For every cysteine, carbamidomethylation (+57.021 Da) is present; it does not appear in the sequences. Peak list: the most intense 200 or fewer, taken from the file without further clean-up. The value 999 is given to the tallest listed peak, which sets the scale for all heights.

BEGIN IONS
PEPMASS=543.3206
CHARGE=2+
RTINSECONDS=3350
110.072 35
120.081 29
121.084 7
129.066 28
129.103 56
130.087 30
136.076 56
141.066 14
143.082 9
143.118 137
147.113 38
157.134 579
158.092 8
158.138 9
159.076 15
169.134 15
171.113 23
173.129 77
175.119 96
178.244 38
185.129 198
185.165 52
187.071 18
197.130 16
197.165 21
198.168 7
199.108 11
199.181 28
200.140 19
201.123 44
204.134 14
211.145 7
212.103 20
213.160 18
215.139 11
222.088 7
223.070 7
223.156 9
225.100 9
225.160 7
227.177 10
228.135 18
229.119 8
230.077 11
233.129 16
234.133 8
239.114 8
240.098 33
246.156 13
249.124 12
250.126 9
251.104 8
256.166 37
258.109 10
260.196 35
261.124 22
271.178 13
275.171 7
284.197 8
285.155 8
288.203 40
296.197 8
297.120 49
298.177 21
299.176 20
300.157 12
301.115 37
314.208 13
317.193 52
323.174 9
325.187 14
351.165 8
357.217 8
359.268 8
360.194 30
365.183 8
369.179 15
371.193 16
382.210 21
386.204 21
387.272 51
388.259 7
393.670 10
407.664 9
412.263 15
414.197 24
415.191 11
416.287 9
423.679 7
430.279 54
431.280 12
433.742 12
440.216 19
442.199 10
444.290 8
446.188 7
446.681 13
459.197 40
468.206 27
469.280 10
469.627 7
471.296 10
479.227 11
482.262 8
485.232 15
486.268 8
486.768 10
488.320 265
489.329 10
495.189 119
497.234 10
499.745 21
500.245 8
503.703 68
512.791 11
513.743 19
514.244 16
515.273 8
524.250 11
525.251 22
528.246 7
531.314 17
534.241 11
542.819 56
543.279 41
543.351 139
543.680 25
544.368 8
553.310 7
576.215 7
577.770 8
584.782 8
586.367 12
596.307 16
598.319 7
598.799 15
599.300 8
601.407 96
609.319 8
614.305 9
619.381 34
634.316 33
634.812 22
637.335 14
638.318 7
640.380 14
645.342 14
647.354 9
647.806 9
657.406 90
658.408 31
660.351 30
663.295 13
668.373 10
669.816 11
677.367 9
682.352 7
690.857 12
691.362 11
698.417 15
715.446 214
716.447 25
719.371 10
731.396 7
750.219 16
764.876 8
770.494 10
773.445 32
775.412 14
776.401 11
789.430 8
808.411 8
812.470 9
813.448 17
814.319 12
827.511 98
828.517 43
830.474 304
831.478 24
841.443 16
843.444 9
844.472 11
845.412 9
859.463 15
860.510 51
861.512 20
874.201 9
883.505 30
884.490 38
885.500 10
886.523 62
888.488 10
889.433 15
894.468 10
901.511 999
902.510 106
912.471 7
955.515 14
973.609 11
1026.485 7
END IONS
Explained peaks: 175.119: y1+; 288.203: y2+; 387.272: y3+; 488.320: y4+; 601.407: y5+; 715.446: y6+; 830.474: y7+; 901.511: y8+; 185.129: b2+; 256.166: b3+; 371.193: b4+; 485.232: b5+; 598.319: b6+; 158.092: y1-NH3+; 271.178: y2-NH3+; 471.296: y4-NH3+; 698.417: y6-NH3+; 812.470: y7-H2O+; 813.448: y7-NH3+; 883.505: y8-H2O+; 884.490: y8-NH3+; 468.206: b5-NH3+; 157.134: a2+; 159.076: int. AD-CO; 173.129: int. TV-CO; 185.165: int. VL-CO; 187.071: int. AD; 197.130: int. IT-H2O; 200.140: int. NI-CO; 201.123: int. TV; 213.160: int. VL; 215.139: int. IT; 228.135: int. NI; 230.077: int. DN; 296.197: int. ITV-H2O; 300.157: int. IAD; 301.115: int. ADN; 314.208: int. ITV; 414.197: int. IADN; 158.138: a2+ isotope; 716.447: y6+ isotope; 831.478: y7+ isotope; 885.500: y8-NH3+ isotope; 902.510: y8+ isotope
Suggested sequence: AIADNITVLR, almost certain, 99%
Mass error: +2.4 ppm; Protein: Xylose import ATP-binding protein XylG (xylG, Q2RGX2); Location: 208-217; Organism: Moorella thermoacetica; Precursor neutral mass: 1084.627 Da; Cleavage: one end was not made by the enzyme; Residues the ladder does not order: A1-I2

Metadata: Sample from Moorella thermoacetica ATCC 39073. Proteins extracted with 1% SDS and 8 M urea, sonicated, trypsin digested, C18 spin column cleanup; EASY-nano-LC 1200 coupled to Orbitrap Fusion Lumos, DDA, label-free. Sample conditions: strain: ATCC 39073. Proteins were subjected to digestion with trypsin. Precursors were fragmented using HCD; instrument: Orbitrap Fusion Lumos.